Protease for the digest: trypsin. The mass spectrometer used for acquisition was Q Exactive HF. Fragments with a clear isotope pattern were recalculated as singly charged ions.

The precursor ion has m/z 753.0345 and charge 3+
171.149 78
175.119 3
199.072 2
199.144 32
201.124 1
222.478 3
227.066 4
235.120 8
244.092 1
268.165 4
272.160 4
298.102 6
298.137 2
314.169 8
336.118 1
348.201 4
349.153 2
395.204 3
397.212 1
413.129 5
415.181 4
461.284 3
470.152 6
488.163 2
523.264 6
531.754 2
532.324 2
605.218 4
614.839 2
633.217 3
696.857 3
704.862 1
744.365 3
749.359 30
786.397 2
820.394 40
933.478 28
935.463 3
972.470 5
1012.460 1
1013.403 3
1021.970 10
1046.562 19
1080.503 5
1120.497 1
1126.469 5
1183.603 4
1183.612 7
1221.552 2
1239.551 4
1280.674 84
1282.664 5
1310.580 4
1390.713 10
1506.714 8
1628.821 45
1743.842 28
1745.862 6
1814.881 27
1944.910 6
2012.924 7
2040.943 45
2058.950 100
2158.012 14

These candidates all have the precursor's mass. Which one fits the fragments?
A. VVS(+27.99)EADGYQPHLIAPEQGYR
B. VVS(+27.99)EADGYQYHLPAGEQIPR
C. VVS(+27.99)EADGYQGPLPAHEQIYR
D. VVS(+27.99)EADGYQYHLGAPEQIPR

The answer is A, VVS(+27.99)EADGYQPHLIAPEQGYR. Counting the matched b and y ions gives 19 for A, 12 for B, 12 for C and 12 for D.

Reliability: high, 85%
Fragment assignments: a2 at 171.15, y1 at 175.12, b2 at 199.14, internal-PH at 235.12, internal-ADG at 244.09, internal-APE at 298.14, b3 at 314.17, internal-DGY at 336.12, internal-PHL at 348.20, internal-GYQ at 349.15, y3 at 395.20, internal-VS(+27.99)EA at 415.18, internal-PHLI at 461.28, y4 at 523.26, internal-PHLIA at 532.32, y12^2+ at 704.86, y6 at 749.36, y13^2+ at 786.40, y7 at 820.39, y8 at 933.48, y17^2+ at 972.47, y9 at 1046.56, y10 at 1183.61, y11 at 1280.67, y12-H2O at 1390.71, y14 at 1628.82, y15 at 1743.84, y16 at 1814.88, y18-H2O at 2040.94, y18 at 2058.95, y19 at 2158.01